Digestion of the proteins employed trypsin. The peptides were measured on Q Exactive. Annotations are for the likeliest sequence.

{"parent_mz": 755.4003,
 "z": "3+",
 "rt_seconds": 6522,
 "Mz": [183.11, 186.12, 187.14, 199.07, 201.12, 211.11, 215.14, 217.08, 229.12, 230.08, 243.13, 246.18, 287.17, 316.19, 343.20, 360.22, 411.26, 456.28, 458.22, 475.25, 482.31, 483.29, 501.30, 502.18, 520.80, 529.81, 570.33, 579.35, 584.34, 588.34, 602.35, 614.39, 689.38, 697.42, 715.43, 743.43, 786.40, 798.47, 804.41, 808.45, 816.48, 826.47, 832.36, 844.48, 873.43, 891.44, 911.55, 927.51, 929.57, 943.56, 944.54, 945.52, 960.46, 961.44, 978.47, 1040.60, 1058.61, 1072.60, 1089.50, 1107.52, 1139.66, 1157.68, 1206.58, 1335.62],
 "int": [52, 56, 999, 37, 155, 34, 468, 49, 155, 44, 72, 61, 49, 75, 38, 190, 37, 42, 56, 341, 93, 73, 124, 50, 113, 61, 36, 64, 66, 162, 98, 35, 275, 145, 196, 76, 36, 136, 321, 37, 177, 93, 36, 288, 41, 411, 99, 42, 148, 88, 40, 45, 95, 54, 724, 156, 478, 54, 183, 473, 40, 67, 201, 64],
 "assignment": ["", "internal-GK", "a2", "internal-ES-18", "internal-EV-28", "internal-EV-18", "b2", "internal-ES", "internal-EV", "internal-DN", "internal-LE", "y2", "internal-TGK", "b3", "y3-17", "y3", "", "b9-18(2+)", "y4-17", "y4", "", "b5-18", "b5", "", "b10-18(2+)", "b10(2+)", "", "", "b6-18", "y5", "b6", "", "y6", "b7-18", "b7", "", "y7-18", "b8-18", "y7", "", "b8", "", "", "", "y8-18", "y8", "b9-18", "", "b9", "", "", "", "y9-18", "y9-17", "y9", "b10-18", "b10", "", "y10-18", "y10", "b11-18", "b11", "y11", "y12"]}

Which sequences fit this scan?
TLTGKTITLEVESSDTIDNVK 99%

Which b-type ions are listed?
b2, b3, b5, b6, b7, b8, b9, b10 and b11.

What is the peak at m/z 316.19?
What appears at m/z 316.19 is b3, namely the first 3 residues (TLT), charge 1+.